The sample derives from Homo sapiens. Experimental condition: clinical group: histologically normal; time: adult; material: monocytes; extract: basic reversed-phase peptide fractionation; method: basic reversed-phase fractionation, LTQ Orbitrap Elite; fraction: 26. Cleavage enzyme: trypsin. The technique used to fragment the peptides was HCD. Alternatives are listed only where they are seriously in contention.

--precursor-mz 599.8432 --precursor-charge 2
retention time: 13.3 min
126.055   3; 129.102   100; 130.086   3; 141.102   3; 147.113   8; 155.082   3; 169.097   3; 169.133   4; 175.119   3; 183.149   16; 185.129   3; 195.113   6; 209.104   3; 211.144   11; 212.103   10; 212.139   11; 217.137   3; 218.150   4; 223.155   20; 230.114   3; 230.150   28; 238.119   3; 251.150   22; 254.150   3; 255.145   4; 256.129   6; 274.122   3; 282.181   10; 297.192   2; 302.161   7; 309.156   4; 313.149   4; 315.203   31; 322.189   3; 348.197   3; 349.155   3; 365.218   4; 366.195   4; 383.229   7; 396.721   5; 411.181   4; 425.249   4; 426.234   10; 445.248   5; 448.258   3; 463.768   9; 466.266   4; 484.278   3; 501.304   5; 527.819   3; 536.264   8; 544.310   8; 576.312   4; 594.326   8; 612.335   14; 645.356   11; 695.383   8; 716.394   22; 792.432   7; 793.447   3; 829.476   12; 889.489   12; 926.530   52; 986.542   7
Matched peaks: 147.113 -> y1, 218.150 -> y2, 315.203 -> y3, 544.310 -> y5, 645.356 -> y6, 716.394 -> y7, 829.476 -> y8, 926.530 -> y9, 463.768 -> y9²⁺, 527.819 -> y10²⁺, 129.102 -> y1-H2O, 130.086 -> y1-NH3, 297.192 -> y3-H2O, 425.249 -> y4-H2O, 426.234 -> y4-NH3, 255.145 -> b2-H2O, 256.129 -> b2-NH3, 466.266 -> b4-NH3, 282.181 -> int(PLA), 383.229 -> int(PLAT), 484.278 -> int(PLATT), 612.335 -> int(PLATTQ)
Proposed peptides:
1. [Carbamyl]-TKPLATTQPAK, 0.99
Mods: carbamylation on the N-terminus | Chemical formula: C52H91N15O17 | Bonds covered: 9 of 10 | From protein: Microtubule-associated protein 4 (MAP4, P27816) | Protein positions: 701-711 | Taxon: Homo sapiens | Residues the ladder does not order: T7-Q8